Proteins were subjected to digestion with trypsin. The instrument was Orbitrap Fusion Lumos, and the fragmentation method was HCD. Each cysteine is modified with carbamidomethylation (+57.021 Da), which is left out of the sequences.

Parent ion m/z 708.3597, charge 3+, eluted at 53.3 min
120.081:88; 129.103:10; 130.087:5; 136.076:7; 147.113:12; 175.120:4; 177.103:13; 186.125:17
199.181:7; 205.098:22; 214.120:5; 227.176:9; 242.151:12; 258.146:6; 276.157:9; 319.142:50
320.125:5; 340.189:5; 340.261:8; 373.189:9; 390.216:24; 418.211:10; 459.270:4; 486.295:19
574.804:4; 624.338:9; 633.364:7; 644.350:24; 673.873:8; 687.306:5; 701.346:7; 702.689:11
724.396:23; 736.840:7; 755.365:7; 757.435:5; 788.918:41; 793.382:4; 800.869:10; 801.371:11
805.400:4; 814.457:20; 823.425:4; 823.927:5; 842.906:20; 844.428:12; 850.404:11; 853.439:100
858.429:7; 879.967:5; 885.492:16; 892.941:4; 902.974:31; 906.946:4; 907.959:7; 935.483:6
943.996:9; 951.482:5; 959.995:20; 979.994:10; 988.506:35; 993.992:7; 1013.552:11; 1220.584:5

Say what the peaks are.
ion	m/z
y1 +K	147.113
y2 +E	276.157
y4 +PL	486.295
y5 +F	633.364
y9^2	574.804
y10^2 +V	624.338
y11^2 +V	673.873
y12^2 +T	724.396
y13^2 +E	788.918
y14^2 +E	853.439
y15^2 +V	902.974
y16^2 +N	959.995
y17^2 +G	988.506
b2 +FG	205.098
b3 +N	319.142
b4 +V	418.211
y1-H2O	129.103
y1-NH3	130.087
y2-H2O	258.146
y6-NH3^2	373.189
y14-H2O^2	844.428
y16-NH3^2	951.482
a2	177.103
a4	390.216
parent-NH3^3	702.689
internal NV-CO	186.125
internal NV	214.120
internal PLE	340.189
imm F	120.081

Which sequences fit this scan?
FGNVEETVVTREEFPLEK
Certainty: confident, 99%